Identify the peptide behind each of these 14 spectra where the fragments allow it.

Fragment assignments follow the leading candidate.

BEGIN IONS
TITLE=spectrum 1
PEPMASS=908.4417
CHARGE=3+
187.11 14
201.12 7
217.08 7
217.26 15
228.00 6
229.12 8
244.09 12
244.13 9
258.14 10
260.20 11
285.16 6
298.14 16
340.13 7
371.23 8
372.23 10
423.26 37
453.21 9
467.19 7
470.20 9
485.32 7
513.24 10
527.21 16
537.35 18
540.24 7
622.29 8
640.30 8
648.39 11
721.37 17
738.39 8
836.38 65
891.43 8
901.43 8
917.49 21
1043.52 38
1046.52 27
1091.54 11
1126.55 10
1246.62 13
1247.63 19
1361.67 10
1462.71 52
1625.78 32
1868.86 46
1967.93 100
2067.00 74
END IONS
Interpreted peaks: 260.20 y2 +IK | 423.26 y3 +Y | 917.49 y7 | 1046.52 y8 +E | 1361.67 y11 +DSL | 1462.71 y12 +T | 1625.78 y13 +Y | 1868.86 y15 +DQ | 1967.93 y16 +V | 2067.00 y17 +V | 187.11 b2 +VS | 298.14 b3-H2O | 527.21 b6-NH3 | 640.30 b7-NH3 | 201.12 int. SL | 217.08 int. SE | 244.09 int. DQ | 285.16 int. NGL
Peptide: VSEGNGLVVDQYTDSLETQH(+57.02)AYIK [35%]
Precursor neutral mass: 2722.303 Da

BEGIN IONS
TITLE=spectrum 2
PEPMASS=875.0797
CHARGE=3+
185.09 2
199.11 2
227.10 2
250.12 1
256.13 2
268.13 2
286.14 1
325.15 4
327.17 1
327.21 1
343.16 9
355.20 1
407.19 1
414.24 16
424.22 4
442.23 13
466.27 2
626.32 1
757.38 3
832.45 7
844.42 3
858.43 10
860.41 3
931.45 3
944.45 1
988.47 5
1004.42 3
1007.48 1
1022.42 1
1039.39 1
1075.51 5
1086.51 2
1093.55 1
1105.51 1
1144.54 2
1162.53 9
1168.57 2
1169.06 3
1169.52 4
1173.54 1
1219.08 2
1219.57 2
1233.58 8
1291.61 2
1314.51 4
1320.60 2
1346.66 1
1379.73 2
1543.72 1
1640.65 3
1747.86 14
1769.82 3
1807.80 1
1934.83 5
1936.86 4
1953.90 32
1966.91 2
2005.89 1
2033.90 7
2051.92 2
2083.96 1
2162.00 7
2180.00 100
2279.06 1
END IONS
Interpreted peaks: 466.27 y4 | 860.41 y7 +PC(+57.02)H | 1007.48 y8 +F | 1543.72 y13 | 1769.82 y15 +PE | 1953.90 y17 +PS | 2180.00 y19 +PE | 2279.06 y20 +V | 1219.08 y22 2+ +TG | 185.09 b2 +SP | 286.14 b3 +T | 343.16 b4 +G | 442.23 b5 +V | 1936.86 y17-NH3 | 2162.00 y19-H2O | 268.13 b3-H2O | 325.15 b4-H2O | 424.22 b5-H2O | 931.45 b10-H2O | 414.24 a5 | 199.11 int. PT | 227.10 int. PE | 256.13 int. PTG | 355.20 int. PTGV
Peptide: SPTGVPEPSPEGGRHEFPC(+57.02)HGYVK selected as M+2 [90%]
Elemental formula: C115H169N33O36S
Cleavages seen: 10 of 23
Source protein: Alpha-2-HS-glycoprotein 1 precursor (ahsg1, A0A8M1PKY8)
Organism: Danio rerio
Precursor neutral mass: 2622.217 Da (M+2 peak)

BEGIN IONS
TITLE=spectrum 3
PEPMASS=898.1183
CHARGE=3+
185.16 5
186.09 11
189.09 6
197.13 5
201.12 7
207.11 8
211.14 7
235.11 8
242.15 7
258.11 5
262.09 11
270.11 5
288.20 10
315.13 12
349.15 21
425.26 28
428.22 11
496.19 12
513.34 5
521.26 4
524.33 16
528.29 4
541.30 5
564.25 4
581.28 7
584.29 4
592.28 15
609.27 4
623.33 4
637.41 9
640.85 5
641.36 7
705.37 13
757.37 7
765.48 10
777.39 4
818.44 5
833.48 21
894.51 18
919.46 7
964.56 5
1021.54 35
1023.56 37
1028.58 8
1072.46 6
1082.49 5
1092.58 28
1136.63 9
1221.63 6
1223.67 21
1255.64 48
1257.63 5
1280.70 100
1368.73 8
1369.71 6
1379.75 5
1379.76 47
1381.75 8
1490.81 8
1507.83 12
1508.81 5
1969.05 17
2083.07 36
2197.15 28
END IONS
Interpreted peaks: 288.20 y2 +LR | 425.26 y3 +H | 524.33 y4 +V | 637.41 y5 +L | 765.48 y6 +Q | 894.51 y7 +E | 1023.56 y8 +E | 1136.63 y9 +L | 1223.67 y10 +S | 1280.70 y11 +G | 640.85 y11 2+ | 1379.76 y12 +V | 1507.83 y13 +Q | 1969.05 y17 | 2197.15 y19 +LN(+0.98) | 235.11 b2 +YA | 349.15 b3 +N | 496.19 b4 +M(+15.99) | 609.27 b5 +L | 1072.46 b9 | 1490.81 y13-NH3 | 207.11 a2 | 581.28 a5 | 186.09 int. AN | 201.12 int. SL | 242.15 int. QL | 258.11 int. EQ | 262.09 int. NM(+15.99)
Peptide: YANM(+15.99)LN(+0.98)GYQLQVGSLEEQLVHLR [90%]
Elemental formula: C118H186N32O38S
Cleavages seen: 18 of 22
Source protein: Keratin 17 (krt17, Q1LXJ1)
Organism: Danio rerio
Precursor neutral mass: 2691.333 Da

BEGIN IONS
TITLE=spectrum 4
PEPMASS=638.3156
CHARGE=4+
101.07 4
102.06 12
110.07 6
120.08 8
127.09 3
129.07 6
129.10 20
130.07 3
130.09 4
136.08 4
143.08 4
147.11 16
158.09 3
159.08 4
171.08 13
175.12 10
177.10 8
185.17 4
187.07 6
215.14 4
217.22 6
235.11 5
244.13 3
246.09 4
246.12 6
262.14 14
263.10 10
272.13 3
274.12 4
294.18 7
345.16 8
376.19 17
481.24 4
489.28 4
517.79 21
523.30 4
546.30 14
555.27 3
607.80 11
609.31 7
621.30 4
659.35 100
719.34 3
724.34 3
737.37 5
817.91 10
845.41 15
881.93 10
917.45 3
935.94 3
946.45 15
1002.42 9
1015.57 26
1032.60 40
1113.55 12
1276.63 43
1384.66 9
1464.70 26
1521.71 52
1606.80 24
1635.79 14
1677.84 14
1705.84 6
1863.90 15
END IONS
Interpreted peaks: 175.12 y1 +R | 376.19 y4 +GGS | 489.28 y5 +I | 546.30 y6 +G | 659.35 y7 +P(+15.99) | 845.41 y9 +GE | 935.94 y21 2+ | 481.24 b5 | 609.31 b6 +Q | 737.37 b8 +AG | 1464.70 b16 | 1521.71 b17 +G | 817.91 b18 2+ +L | 1705.84 b19 +A | 881.93 b20 2+ +G | 946.45 b21 2+ +E | 158.09 y1-NH3 | 724.34 b16-NH3 2+ | 1677.84 a19 | 129.07 int. AG | 143.08 int. AA | 159.08 int. GE-CO | 171.08 int. P(+15.99)G | 187.07 int. GE | 101.07 immonium Q | 102.06 immonium E
Peptide: RGPP(+15.99)GQAGAAGRP(+15.99)GSDGLAGEP(+15.99)GIGGSR [70%]
Precursor neutral mass: 2549.233 Da

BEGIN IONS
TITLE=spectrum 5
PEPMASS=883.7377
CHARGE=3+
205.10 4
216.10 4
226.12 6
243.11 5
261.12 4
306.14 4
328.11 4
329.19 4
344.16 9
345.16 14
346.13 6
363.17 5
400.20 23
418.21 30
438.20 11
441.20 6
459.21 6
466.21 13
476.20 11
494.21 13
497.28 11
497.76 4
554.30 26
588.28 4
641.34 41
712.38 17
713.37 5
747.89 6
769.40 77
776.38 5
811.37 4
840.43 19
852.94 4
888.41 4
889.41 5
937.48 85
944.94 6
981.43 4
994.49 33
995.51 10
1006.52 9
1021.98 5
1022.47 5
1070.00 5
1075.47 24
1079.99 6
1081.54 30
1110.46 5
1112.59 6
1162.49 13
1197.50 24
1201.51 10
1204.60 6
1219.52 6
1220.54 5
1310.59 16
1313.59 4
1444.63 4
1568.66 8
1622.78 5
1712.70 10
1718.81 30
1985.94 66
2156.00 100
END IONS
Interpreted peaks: 329.19 y3 +GPR | 497.28 y5 +PA | 554.30 y6 +G | 641.34 y7 +S | 712.38 y8 +A | 769.40 y9 +G | 840.43 y10 +A | 937.48 y11 +P | 497.76 y12 2+ +G | 1081.54 y13 +S | 811.37 y19 2+ | 1718.81 y20 +P | 888.41 y21 2+ +G | 944.94 y22 2+ +P(+15.99) | 1985.94 y23 +P | 1021.98 y24 2+ +G | 2156.00 y25 +P(+15.99) | 205.10 b2 +GF | 306.14 b3 +T | 363.17 b4 +G | 494.21 b5 +M | 1568.66 b17 | 1070.00 y25-NH3 2+ | 345.16 b4-H2O | 476.20 b5-H2O | 466.21 a5 | 216.10 int. GAS | 226.12 int. GPA | 438.20 int. P(+15.99)GPP(+15.99)G
Peptide: GFTGMP(+15.99)GPP(+15.99)GPP(+15.99)GPSGESGPAGASGPAGPR [65%]
Precursor neutral mass: 2648.191 Da

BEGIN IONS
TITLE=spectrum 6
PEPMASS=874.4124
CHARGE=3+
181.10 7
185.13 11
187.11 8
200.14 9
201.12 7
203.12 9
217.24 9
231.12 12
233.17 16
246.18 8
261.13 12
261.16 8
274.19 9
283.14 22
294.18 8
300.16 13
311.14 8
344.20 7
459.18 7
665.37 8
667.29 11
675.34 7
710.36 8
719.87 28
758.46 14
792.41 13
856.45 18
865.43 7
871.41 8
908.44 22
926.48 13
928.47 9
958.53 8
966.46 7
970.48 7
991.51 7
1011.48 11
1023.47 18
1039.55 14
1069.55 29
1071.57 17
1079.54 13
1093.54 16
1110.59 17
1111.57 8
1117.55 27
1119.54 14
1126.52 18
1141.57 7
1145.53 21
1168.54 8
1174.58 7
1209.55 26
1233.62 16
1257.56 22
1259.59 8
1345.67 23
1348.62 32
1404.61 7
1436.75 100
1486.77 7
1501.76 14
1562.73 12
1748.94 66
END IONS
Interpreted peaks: 294.18 y2 +FK | 792.41 y6 | 991.51 y8 +QA | 871.41 b9 | 970.48 b10 +V | 1117.55 b11 +F | 966.46 y16-NH3 2+ | 1023.47 y17-NH3 2+ | 667.29 b13-H2O 2+
Peptide: RAAEGANSNVFSM(+15.99)FEQAQIQEFK selected as M+3 [35%]; or TQDNPQGEANLQLWDLQTGAC(+57.02)MK selected as M+3 [20%]; or RAAEGANSNVFSM(+15.99)FEQAQIQ(+0.98)EFK selected as M+2 [5%]; or RAAEGANSNVFSM(+15.99)FEQ(+0.98)AQIQEFK selected as M+2 [5%]
Precursor neutral mass: 2620.215 Da (M+3 peak)

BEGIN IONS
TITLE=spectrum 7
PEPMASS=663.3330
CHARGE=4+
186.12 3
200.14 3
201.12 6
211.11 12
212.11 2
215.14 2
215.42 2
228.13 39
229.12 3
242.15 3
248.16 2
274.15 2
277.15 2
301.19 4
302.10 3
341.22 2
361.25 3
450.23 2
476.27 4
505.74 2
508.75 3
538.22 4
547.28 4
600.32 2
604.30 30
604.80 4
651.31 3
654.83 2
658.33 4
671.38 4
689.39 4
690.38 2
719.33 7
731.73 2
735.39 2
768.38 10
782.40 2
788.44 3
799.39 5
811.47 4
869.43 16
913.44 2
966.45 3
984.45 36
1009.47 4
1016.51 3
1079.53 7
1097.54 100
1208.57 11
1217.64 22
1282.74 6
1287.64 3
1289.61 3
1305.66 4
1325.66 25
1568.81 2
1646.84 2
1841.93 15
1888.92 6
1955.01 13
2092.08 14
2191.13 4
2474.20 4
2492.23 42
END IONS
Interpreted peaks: 450.23 y4 | 547.28 y5 +P | 274.15 y5 2+ | 604.30 y6 +G | 719.33 y7 +N(+0.98) | 1568.81 y14 | 1841.93 y16 +C(+57.02)I | 1955.01 y17 +L | 2092.08 y18 +H | 2191.13 y19 +V | 2492.23 y22 +GED | 2474.20 y22-H2O | 1325.66 precursor 2+ | 302.10 int. GED | 341.22 int. VLQ
Peptide: SAGEDVHLC(+57.02)IQQRPVLQN(+0.98)GPTSSR [60%]
Precursor neutral mass: 2649.303 Da

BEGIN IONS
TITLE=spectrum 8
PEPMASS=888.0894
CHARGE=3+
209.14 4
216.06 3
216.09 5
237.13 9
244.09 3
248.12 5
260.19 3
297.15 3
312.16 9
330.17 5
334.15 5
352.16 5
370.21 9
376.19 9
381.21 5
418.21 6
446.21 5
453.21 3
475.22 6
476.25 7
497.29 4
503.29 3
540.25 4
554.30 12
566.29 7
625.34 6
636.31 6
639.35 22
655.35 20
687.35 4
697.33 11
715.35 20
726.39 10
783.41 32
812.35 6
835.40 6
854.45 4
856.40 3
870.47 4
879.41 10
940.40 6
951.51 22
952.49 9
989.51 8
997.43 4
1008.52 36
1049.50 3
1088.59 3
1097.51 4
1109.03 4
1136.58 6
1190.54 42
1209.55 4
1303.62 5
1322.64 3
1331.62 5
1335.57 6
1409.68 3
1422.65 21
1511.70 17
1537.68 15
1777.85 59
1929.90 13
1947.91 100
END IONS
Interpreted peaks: 497.29 y5 | 554.30 y6 +G | 655.35 y7 +T | 726.39 y8 +A | 783.41 y9 +G | 854.45 y10 +A | 951.51 y11 +P | 476.25 y11 2+ | 1008.52 y12 +G | 1136.58 y13 +Q | 1322.64 y15 +GE | 1409.68 y16 +S | 1777.85 y20 | 1947.91 y22 +P(+15.99)G | 1109.03 y25 2+ +P(+15.99)GV | 446.21 b5 | 715.35 b8 +P(+15.99)GV | 1929.90 y22-H2O | 297.15 b4-H2O | 697.33 b8-H2O | 418.21 a5 | 687.35 a8
Peptide: GLSGMP(+15.99)GVP(+15.99)GPP(+15.99)GTSGEQGPAGATGPAGPR [35%]
Precursor neutral mass: 2661.246 Da

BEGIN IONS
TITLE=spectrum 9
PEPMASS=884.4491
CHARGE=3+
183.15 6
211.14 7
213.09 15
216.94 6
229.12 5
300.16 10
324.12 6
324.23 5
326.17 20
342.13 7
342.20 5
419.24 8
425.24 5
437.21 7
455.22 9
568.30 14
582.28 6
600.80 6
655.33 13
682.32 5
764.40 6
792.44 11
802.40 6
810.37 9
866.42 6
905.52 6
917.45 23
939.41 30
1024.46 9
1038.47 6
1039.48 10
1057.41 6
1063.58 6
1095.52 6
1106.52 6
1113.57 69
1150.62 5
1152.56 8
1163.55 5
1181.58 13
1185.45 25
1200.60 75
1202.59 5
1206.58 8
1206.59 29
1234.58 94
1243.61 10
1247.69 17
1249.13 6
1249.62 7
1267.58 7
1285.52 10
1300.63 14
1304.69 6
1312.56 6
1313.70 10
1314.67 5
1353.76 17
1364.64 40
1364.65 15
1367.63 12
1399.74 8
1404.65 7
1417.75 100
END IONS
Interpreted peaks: 419.24 y3 +PFR | 792.44 y6 +LM(+15.99)L | 905.52 y7 +I | 1150.62 y10 +SGT | 1247.69 y11 +P | 1304.69 y12 +G | 1417.75 y13 +P(+15.99) | 1249.13 y25 2+ | 764.40 b8 | 1106.52 b12 | 1163.55 b13 +G | 582.28 b13 2+ | 1234.58 b14 +A | 1404.65 b16 +P(+15.99)G | 1353.76 y13-CH4SO | 1399.74 y13-H2O | 917.45 b10-NH3 | 1206.59 a14
Peptide: GPP(+15.99)GRP(+15.99)GLP(+15.99)GGDGAP(+15.99)GPSGTILM(+15.99)LPFR [35%]
Precursor neutral mass: 2650.325 Da

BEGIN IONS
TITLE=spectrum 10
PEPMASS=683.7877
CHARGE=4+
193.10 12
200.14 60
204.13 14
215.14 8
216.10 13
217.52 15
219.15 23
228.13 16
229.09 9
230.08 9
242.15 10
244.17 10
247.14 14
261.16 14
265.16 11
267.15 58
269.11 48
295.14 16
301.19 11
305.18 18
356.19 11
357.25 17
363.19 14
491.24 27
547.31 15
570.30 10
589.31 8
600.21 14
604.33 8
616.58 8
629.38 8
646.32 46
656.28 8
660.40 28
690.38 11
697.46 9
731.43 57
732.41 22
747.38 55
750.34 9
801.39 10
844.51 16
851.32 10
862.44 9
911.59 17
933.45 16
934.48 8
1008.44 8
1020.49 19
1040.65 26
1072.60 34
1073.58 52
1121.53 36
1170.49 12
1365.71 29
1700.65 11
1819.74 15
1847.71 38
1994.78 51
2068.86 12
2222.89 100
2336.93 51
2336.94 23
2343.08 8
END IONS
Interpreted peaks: 265.16 y2 +VF | 269.11 b2 +MH | 600.21 b5 +SED | 1700.65 b14 | 1847.71 b15 +F | 616.58 b15 3+ | 1994.78 b16 +F | 2222.89 b18 +LD | 2336.94 b19 +N | 247.14 y2-H2O | 1819.74 a15
Peptide: MHSEDSPDHHDHQFFFLDNMVF [85%]
Elemental formula: C122H162N32O37S2
Cleavages seen: 8 of 21
Source protein: Hemopexin (hpx, Q6PHG2)
Organism: Danio rerio
Precursor neutral mass: 2731.122 Da
Peptide ends: one end was not made by the enzyme

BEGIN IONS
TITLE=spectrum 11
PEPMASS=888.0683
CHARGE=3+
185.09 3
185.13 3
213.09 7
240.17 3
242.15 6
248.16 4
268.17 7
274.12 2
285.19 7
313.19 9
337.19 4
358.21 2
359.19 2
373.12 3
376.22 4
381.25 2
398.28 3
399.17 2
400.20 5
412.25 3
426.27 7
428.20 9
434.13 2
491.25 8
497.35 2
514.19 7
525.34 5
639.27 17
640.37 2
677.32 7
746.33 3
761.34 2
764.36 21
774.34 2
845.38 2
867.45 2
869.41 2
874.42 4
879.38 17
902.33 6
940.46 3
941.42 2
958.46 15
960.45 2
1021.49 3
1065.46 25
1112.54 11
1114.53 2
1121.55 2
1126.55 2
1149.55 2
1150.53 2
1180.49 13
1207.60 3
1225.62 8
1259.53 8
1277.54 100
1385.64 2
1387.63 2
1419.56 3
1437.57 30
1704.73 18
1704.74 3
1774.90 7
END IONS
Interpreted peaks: 248.16 y2 +TK | 376.22 y3 +Q | 491.25 y4 +D | 677.32 y5 +W | 764.36 y6 +S | 879.38 y7 +D | 1065.46 y8 +W | 1180.49 y9 +D | 1277.54 y10 +P | 639.27 y10 2+ | 1437.57 y11 +C(+57.02) | 1704.73 y14 +PGL | 185.13 b2 +AL | 242.15 b3 +G | 313.19 b4 +A | 426.27 b5 +L | 525.34 b6 +V | 640.37 b7 +D | 958.46 b10 +SC(+57.02)A | 1112.54 b12 +PG | 1225.62 b13 +L | 1385.64 b14 +C(+57.02) | 358.21 y3-H2O | 359.19 y3-NH3 | 1259.53 y10-H2O | 1419.56 y11-H2O | 869.41 b9-H2O | 940.46 b10-H2O | 1207.60 b13-H2O | 285.19 a4 | 398.28 a5 | 497.35 a6 | 185.09 int. PD-CO | 213.09 int. PD | 268.17 int. PGL | 274.12 int. LC(+57.02) | 373.12 int. C(+57.02)PD | 399.17 int. PDW | 428.20 int. PGLC(+57.02) | 434.13 int. DSC(+57.02)A | 514.19 int. PDWD
Peptide: ALGALVDSC(+57.02)APGLC(+57.02)PDWDSWDQTK [99%]
Elemental formula: C115H172N30O39S2
Cleavages seen: 18 of 23
Source protein: Filamin-A isoform X1 (flna, A0A8M3AYA1)
Organism: Danio rerio
Precursor neutral mass: 2661.183 Da

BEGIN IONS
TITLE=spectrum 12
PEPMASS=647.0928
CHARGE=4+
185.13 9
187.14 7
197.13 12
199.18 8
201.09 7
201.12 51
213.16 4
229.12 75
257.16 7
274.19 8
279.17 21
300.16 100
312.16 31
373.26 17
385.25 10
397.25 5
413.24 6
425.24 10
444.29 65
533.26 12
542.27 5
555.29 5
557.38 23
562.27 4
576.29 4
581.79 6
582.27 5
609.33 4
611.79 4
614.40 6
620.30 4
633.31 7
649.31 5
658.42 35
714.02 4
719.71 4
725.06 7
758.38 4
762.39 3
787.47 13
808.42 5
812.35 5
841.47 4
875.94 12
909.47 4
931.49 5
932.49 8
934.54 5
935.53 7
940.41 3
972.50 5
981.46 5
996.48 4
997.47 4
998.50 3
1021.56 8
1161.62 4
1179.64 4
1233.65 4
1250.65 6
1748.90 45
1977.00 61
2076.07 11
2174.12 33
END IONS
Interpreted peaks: 274.19 y2 +VR | 373.26 y3 +V | 444.29 y4 +A | 557.38 y5 +L | 658.42 y6 +T | 787.47 y7 +E | 1021.56 y9 +SF | 1179.64 y11 +SA | 1748.90 y16 | 931.49 y17 2+ +L | 1977.00 y18 +D | 2076.07 y19 +V | 725.06 y20 3+ +P | 229.12 b2 +VE | 300.16 b3 +A | 413.24 b4 +L | 257.16 y2-NH3 | 1161.62 y11-H2O | 1233.65 y12-NH3 | 201.12 a2 | 385.25 a4 | 185.13 int. AL | 197.13 int. PV | 201.09 int. EA | 312.16 int. PVD | 425.24 int. LPVD
Peptide: VEALPVDLPEHIASASFETLAVVR and a sodium ion in place of a proton (+21.982 Da), position not fixed by the fragments [90%]
Source protein: Vitellogenin 4 precursor (vtg4, A0A8M1NAN4)
Organism: Danio rerio
Precursor neutral mass: 2584.342 Da

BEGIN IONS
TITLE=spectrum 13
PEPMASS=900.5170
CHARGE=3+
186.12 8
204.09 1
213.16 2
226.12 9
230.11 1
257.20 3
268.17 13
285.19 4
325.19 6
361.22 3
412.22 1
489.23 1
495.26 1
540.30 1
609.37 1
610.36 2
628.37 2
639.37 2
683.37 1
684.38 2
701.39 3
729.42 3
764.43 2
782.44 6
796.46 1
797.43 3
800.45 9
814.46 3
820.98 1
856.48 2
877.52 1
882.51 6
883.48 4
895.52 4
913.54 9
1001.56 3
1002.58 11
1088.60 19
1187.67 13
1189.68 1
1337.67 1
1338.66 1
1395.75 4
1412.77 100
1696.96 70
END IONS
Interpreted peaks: 268.17 y4 2+ | 1088.60 y9 | 856.48 b17 2+ | 797.43 b16-NH3 2+
Peptide: SIKGLSISVSSHTLSLTHTLTM(+15.99)KLK selected as M+1 [30%]; or LNPYLPQIKALTSPNTKSANLSLSK selected as M+1 [5%]
More than one sequence is compatible with the scan.
Precursor neutral mass: 2698.529 Da (M+1 peak)

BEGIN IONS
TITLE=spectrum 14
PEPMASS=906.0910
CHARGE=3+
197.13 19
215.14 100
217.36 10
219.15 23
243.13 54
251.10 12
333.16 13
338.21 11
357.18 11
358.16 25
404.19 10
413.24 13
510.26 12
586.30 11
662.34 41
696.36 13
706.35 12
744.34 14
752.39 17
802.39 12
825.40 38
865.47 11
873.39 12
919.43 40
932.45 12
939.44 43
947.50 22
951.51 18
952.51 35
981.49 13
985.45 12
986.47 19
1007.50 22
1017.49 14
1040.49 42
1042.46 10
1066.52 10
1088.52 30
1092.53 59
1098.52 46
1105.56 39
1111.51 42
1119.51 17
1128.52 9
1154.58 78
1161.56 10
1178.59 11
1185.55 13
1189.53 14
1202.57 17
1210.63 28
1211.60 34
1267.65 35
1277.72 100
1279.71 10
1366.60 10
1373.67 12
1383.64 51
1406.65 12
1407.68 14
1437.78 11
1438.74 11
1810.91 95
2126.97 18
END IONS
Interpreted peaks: 662.34 y6 | 825.40 y7 +Y | 939.44 y8 +N | 1040.49 y9 +T | 1383.64 y13 | 243.13 b2 +EI | 404.19 y7-H2O 2+ | 1366.60 y13-NH3 | 338.21 b3-H2O | 215.14 a2 | 358.16 int. EDL | 413.24 int. ILE(+57.02)
Peptide: EILE(+57.02)NWNMFVGSQATNYGEDLTK [15%]; or EILENWNM(+57.02)FVGSQATNYGEDLTK [10%]; or (+57.02)-EILENWNMFVGSQATNYGEDLTK [5%]
Positional isomers that this scan does not fully resolve.
Precursor neutral mass: 2715.251 Da

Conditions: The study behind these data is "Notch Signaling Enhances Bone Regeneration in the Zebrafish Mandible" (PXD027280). Material from Danio rerio was analysed. Peptides were produced with trypsin as the protease. The mass spectrometer was Q Exactive HF. Peaks come from MaxQuant's processed lists, in which most multiply charged fragments are given as 1+.